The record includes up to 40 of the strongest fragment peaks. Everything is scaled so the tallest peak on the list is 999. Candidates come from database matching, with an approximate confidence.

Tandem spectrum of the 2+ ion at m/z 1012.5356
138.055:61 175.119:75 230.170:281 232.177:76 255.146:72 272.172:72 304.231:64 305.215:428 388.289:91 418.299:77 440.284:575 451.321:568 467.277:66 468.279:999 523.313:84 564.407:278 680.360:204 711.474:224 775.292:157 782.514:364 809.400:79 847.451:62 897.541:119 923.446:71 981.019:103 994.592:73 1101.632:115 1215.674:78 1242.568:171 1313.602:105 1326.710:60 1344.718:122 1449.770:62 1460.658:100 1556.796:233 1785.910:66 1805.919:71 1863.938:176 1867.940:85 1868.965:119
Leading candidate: (+304.21)-YPDENGFDAFLK(+304.21)
Reliability: 99%
Not ruled out: none
Theoretical neutral mass: 2023.0548 Da; Cleavages seen: 9 of 11; Source protein: Nardilysin (Nrdc, Q8BHG1); Position in protein: 257-268; Organism: Mus musculus; Measured neutral mass: 2023.057 Da; Order not shown by the fragments: P2-D3, G6-F7
Ion assignments:
m/z 468.279: b1
m/z 440.284: a1
m/z 451.321: y1
m/z 305.215: intact tag
m/z 782.514: y4
m/z 564.407: y2
m/z 1556.796: y11
m/z 711.474: y3
m/z 680.360: b3
m/z 1242.568: b8
m/z 1344.718: y9
m/z 897.541: y5
m/z 1101.632: y7
m/z 1313.602: b9
m/z 1460.658: b10
m/z 809.400: b4
m/z 1215.674: y8
m/z 923.446: b5
m/z 1326.710: y9-H2O

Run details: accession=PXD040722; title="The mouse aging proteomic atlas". This one is from Mus musculus. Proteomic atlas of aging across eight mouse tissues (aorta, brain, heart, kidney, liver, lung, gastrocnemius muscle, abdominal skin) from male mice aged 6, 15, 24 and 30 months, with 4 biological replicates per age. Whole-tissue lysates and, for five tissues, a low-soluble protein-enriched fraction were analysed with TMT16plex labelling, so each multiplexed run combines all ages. Sample conditions: strain: C57BL/6J; genotype: wild type; mixed in run: ages 6, 15, 24 and 30 months. The peptides result from digestion with trypsin. Instrument of acquisition: Orbitrap Fusion Lumos.